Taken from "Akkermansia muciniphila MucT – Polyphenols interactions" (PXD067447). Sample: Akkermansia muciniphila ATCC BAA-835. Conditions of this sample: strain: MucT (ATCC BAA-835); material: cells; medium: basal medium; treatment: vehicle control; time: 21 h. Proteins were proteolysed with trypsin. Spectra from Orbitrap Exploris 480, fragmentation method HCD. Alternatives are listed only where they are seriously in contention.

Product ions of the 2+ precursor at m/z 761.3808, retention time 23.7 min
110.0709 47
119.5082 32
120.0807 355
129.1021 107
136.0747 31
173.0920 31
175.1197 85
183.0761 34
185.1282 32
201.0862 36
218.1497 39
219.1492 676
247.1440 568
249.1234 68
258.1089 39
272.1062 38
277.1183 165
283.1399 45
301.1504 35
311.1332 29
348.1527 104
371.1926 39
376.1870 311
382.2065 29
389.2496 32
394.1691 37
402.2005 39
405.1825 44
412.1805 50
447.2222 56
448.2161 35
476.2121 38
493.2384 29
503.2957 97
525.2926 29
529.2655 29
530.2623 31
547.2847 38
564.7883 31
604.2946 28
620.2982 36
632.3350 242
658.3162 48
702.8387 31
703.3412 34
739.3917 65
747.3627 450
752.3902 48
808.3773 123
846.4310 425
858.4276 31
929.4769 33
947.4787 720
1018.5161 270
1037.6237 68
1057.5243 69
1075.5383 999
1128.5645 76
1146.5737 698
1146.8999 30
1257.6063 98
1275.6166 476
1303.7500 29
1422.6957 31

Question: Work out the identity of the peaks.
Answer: y1+ 175.1197, y3+ 389.2496, y4+ 503.2957, y5+ 632.3350, y6+ 747.3627, y7+ 846.4310, y8+ 947.4787, y9+ 1018.5161, y10+ 1075.5383, y11+ 1146.5737, y12+ 1275.6166, y13+ 1422.6957, b2+ 247.1440, b3+ 376.1870, b4+ 447.2222, y8-H2O+ 929.4769, y10-H2O+ 1057.5243, y10-H2O++ 529.2655, y11-H2O+ 1128.5645, y11-H2O++ 564.7883, y12-H2O+ 1257.6063, y13-H2O++ 702.8387, b7-H2O+ 658.3162, a2+ 219.1492, int(AT) 173.0920, int(EA-H2O) 183.0761, int(EA) 201.0862, int(FE-CO) 249.1234, int(EAG) 258.1089, int(FE) 277.1183, int(AGAT) 301.1504, int(FEA) 348.1527, imm(F) 120.0807, y13-H2O++ M+1 703.3412

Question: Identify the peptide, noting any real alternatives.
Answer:
* VFEAGATVDENTLR (prob. 0.99)

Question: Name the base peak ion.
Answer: The peak at m/z 1075.5383 is y10+: the last 10 residues (GATVDENTLR), charge 1+.

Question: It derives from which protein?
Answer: Large ribosomal subunit protein uL15 (rplO, B2UQM8), residues 87 to 100.

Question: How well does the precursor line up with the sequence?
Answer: Calculation gives m/z 761.3808, hence an error of 0.0 ppm.